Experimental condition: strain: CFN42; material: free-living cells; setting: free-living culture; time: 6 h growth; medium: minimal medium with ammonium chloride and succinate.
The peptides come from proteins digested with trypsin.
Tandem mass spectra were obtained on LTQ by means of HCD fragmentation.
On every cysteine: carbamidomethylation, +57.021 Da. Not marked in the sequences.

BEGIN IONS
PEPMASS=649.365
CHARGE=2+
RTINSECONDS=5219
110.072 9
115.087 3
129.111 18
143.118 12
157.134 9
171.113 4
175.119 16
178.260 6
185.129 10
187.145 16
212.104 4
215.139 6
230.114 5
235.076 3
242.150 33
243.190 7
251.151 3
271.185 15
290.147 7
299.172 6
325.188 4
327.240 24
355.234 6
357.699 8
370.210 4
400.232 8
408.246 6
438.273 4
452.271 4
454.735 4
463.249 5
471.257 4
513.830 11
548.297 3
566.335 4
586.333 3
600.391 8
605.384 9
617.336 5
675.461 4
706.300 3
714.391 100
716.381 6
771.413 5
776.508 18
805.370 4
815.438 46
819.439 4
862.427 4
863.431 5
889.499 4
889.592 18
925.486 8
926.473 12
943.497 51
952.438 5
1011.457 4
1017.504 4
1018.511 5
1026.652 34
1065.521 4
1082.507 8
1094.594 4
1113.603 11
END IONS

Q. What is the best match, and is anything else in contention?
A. LAGIQTPGGSGALR - firm, 99%

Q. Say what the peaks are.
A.
y1	175.119
y7	617.336
y8	714.391
y8 2+	357.699
y9	815.438
y10	943.497
y12	1113.603
b2	185.129
b3	242.150
b4	355.234
y10-H2O	925.486
y10-NH3	926.473
y10-H2O 2+	463.249
y12-H2O 2+	548.297
b6-H2O	566.335
a2	157.134
a4	327.240
GI-CO internal	143.118
GI internal	171.113
PGG internal	212.104
QT internal	230.114
GIQ internal	299.172
AGIQ internal	370.210